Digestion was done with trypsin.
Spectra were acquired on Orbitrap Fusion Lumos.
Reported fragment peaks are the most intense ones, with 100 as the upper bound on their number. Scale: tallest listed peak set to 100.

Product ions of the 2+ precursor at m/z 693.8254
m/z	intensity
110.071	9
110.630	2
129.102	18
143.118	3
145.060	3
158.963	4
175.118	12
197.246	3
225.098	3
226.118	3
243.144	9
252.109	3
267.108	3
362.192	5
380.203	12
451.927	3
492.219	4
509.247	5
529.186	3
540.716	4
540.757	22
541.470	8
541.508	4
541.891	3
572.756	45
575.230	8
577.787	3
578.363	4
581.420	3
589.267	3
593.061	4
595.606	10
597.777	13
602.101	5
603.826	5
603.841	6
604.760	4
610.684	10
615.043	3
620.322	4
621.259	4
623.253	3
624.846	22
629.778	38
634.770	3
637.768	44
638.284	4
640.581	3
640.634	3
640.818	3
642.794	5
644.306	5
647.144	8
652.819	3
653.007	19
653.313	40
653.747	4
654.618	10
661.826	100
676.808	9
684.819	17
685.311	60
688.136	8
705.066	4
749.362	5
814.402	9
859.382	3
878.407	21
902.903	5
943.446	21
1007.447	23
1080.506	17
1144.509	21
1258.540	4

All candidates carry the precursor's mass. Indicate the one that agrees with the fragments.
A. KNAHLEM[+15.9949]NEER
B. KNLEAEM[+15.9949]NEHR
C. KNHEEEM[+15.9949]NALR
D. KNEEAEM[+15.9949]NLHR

Option C.

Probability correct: 99%
Peak assignments: 110.07 imm H, 175.12 y1, 226.12 b2-NH3, 243.14 b2, 362.19 b3-H2O, 380.20 b3, 492.22 b4-NH3, 509.25 b4, 540.76 y9-CH4SO²⁺, 572.76 y9²⁺, 597.78 y10-CH4SO²⁺, 620.32 y5, 621.26 b5-NH3, 629.78 y10²⁺, 638.28 b5, 661.83 precursor-CH4SO²⁺, 684.82 precursor-H2O²⁺, 685.31 precursor-NH3²⁺, 749.36 y6, 814.40 y7-CH4SO, 878.41 y7, 943.45 y8-CH4SO, 1007.45 y8, 1080.51 y9-CH4SO, 1144.51 y9, 1258.54 y10